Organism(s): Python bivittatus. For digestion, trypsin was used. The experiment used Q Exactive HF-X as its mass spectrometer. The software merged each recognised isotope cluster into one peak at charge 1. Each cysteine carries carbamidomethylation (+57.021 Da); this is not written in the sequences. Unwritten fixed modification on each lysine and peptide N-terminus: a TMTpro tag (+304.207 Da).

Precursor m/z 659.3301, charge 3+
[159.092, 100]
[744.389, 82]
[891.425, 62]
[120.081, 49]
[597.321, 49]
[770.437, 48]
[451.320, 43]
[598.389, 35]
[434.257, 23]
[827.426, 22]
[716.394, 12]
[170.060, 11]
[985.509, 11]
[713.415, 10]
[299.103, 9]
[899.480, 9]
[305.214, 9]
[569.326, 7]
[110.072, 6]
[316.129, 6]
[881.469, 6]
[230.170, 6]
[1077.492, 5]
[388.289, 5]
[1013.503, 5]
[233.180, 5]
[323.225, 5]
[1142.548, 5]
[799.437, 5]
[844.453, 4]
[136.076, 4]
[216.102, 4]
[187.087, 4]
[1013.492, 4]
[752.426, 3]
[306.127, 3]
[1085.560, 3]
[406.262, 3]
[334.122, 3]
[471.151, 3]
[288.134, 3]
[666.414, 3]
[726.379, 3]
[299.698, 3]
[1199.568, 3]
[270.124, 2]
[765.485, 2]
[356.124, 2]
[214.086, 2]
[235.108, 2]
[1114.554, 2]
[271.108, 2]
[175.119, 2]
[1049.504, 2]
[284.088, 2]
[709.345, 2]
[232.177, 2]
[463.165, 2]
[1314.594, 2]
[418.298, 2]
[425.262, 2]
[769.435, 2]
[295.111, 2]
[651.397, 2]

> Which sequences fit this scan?
EYFM[Oxidation]WEGDFK
ID confidence: 99%

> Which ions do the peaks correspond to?
120.081 = Imm-F; 136.076 = Imm-Y; 159.092 = Imm-W; 288.134 = int WE-CO; 295.111 = int FM[Oxidation]; 299.698 = y2 2+; 305.214 = cleaved tag; 306.127 = int M[Oxidation]W-CO; 316.129 = int WE; 334.122 = int M[Oxidation]W; 406.262 = a1; 434.257 = b1; 451.320 = y1; 463.165 = int M[Oxidation]WE; 569.326 = a2; 597.321 = b2; 598.389 = y2; 713.415 = y3; 716.394 = a3; 726.379 = b3-H2O; 744.389 = b3; 752.426 = y4-H2O; 770.437 = y4; 827.426 = b4-CH4SO; 881.469 = y5-H2O; 891.425 = b4; 899.480 = y5; 1013.503 = b5-CH4SO; 1085.560 = y6; 1142.548 = b6-CH4SO; 1199.568 = b7-CH4SO; 1314.594 = b8-CH4SO

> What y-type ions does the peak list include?
y1, y2, y3, y4, y5 and y6.

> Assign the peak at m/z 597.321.
Peak at m/z 597.321, assigned b2: the first 2 residues (EY), charge 1+.

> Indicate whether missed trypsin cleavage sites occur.
Count: 0.

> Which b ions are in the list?
b1, b2, b3 and b4.